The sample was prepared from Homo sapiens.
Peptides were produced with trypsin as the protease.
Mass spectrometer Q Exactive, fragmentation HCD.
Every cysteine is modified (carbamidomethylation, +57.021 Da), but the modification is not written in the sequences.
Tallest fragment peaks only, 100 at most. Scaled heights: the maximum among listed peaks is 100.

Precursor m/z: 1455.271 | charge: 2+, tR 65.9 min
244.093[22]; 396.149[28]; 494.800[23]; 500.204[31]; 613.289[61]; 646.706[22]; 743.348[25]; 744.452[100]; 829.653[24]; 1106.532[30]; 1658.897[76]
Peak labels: 744.452: y7, 1658.897: y17, 244.093: b2 +NE, 500.204: b4 +QQ, 613.289: b5 +L, 743.348: b6-NH3, 1106.532: b9-NH3
Call: NEQQLFYISQPGSSVVTSLSPGEAVK(+8)K(+8)
Chance of being right: 0.60